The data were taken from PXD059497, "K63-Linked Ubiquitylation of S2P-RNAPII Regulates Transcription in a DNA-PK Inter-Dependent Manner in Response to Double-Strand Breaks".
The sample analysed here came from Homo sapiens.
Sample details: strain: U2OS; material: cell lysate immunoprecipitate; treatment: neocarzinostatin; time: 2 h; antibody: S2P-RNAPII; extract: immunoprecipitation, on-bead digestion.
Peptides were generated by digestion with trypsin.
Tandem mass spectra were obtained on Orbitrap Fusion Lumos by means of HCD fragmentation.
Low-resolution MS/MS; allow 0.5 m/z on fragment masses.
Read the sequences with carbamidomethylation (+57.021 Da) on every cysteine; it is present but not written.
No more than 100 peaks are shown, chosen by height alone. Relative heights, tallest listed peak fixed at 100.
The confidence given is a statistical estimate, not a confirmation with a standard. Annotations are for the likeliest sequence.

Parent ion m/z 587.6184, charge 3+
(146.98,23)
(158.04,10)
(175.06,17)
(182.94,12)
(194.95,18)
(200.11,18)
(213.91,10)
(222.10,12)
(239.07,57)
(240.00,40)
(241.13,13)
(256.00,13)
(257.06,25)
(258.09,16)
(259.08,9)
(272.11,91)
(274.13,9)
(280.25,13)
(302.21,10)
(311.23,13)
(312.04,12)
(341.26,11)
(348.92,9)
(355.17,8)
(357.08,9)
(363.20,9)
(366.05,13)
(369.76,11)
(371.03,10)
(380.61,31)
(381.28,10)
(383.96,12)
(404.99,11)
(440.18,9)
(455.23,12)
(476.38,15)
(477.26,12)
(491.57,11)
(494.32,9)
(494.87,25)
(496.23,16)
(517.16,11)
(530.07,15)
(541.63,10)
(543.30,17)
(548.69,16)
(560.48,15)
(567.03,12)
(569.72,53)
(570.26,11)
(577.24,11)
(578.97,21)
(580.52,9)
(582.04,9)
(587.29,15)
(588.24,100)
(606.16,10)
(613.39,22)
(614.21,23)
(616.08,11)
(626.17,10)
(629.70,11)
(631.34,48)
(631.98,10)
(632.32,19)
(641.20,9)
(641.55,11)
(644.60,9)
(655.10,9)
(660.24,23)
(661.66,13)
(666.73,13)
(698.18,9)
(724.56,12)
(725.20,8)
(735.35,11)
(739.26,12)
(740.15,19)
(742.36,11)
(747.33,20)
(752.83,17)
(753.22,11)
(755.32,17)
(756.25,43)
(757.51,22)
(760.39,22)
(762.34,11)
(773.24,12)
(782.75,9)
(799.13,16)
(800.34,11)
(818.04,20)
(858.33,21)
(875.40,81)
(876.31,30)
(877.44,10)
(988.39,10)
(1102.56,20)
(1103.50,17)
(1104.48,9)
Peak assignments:
631.34,y5
760.39,y6
380.61,y6²⁺
875.40,y7
494.87,y8²⁺
1102.56,y9
724.56,y12²⁺
752.83,y13²⁺
773.24,b7
742.36,y6-H2O
239.07,b2-H2O
755.32,b7-H2O
257.06,b2 or y2-H2O
876.31,y7+i
1103.50,y9+i
Peptide call: QKGSEENLDEAREQK
Match probability: 0.99
Mods: none
Elemental formula: C70H117N23O30
Calculated mass: 1759.8337 Da
Matched intensity: 24%
Cleavages seen: 7 of 14
Protein: Alpha-adducin (ADD1, P35611)
Position in protein: 583-597
Organism: Homo sapiens
Neutral mass: 1759.833 Da
Residues the ladder does not order: Q1-K2, S4-E6, A11-K15